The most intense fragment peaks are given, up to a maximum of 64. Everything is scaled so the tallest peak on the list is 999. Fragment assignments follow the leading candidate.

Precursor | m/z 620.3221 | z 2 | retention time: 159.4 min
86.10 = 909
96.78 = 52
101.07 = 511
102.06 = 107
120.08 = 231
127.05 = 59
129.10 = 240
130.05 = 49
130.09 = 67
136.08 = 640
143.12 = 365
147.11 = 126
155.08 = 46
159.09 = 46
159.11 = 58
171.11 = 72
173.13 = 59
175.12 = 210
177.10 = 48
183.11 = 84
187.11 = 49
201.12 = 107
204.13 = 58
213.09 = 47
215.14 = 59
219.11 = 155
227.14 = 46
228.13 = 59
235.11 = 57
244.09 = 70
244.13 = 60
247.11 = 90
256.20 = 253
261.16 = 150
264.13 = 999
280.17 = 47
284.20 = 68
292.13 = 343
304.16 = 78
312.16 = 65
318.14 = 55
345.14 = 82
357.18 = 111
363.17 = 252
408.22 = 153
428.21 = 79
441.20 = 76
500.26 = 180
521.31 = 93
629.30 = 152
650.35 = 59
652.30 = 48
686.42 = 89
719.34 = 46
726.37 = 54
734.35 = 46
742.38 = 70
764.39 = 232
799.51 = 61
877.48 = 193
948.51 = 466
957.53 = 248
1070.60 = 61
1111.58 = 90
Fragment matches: y1 (147.11) | y2 (261.16) | y3 (408.22) | y4 (521.31) | y5 (650.35) | y6 (764.39) | y7 (877.48) | y8 (948.51) | y9 (1111.58) | b2 (292.13) | b3 (363.17) | b6 (719.34) | y1-H2O (129.10) | y1-NH3 (130.09) | y2-NH3 (244.13) | a1 (101.07) | a2 (264.13) | int IN (228.13) | int YA (235.11) | int NE (244.09) | int INE (357.18) | int AINE (428.21) | imm L/I (86.10) | imm E (102.06) | imm F (120.08) | imm Y (136.08)
Best hit: (+57.02)-AYAINELFNK
Confidence in the match: 0.85
Other candidates: none of these, 0.15
Calculated mass: 1238.6295 Da
Share of listed intensity explained: 64%
Backbone bonds with an ion: 9 of 9
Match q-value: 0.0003
Observed mass: 1238.630 Da
Order not shown by the fragments: none

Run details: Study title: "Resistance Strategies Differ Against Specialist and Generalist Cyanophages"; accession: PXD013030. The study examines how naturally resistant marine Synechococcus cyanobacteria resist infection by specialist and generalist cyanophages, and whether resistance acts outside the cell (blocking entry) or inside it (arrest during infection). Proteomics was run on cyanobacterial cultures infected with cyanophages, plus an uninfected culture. Recorded for this sample: organism: Synechococcus; treatment: cyanophage infection. Peptides were produced with trypsin as the protease. Instrument used: Q Exactive. Fragmentation used: HCD.